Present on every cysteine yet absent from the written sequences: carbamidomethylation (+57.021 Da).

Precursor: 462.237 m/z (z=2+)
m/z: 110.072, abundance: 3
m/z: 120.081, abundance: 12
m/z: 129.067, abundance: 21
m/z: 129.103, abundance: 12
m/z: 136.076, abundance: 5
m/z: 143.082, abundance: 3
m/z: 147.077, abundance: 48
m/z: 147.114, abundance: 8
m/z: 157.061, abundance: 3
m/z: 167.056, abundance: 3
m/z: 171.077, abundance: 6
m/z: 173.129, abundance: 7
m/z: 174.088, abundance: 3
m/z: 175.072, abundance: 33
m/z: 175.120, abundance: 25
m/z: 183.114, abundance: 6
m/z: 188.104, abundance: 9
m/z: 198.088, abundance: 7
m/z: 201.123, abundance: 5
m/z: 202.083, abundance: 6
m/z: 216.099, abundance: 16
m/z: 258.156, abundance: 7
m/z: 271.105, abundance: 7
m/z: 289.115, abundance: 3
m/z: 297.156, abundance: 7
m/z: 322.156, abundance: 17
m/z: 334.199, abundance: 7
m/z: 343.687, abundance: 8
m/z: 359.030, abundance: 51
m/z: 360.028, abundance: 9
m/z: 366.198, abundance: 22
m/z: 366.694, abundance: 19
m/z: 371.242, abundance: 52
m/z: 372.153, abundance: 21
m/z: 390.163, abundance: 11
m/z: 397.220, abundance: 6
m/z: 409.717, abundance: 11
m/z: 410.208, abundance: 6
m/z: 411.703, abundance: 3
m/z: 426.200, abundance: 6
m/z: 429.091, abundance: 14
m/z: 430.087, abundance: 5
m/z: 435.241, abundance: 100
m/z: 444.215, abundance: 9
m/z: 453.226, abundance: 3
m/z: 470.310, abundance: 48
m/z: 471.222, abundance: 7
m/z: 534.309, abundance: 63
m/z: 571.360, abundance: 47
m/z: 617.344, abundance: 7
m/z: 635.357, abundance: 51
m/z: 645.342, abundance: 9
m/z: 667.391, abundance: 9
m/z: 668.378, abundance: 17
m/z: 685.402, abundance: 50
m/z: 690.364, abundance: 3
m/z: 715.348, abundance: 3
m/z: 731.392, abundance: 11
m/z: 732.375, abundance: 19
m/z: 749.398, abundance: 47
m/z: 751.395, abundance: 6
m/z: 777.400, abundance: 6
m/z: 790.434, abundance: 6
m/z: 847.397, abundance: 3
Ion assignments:
mz,ion
175.120,y1
322.156,y2
435.241,y3
534.309,y4
635.357,y5
749.398,y6
175.072,b2
289.115,b3
390.163,b4
258.156,y2-CH4SO
371.242,y3-CH4SO
470.310,y4-CH4SO
571.360,y5-CH4SO
617.344,y5-H2O
685.402,y6-CH4SO
731.392,y6-H2O
732.375,y6-NH3
366.198,y6-H2O^2
366.694,y6-NH3^2
409.717,y7-H2O^2
410.208,y7-NH3^2
157.061,b2-H2O
271.105,b3-H2O
372.153,b4-H2O
471.222,b5-H2O
147.077,a2
453.226,p-H2O^2
173.129,internal TV-CO
174.088,internal SN-CO
183.114,internal TV-H2O
188.104,internal NT-CO
198.088,internal NT-H2O
201.123,internal TV
202.083,internal SN
216.099,internal NT
Sequence: SSNTVLM[Oxidation]R, 99%
Molecular formula: C36H66N12O14S | Monoisotopic mass: 922.4542 Da | Explained intensity: 75% | Cleavages seen: 6 of 7 | Species: Homo sapiens | Measured neutral mass: 922.459 Da | Order not fixed by the main ion series: none

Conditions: The sample was prepared from Homo sapiens. Fragmentation type: HCD.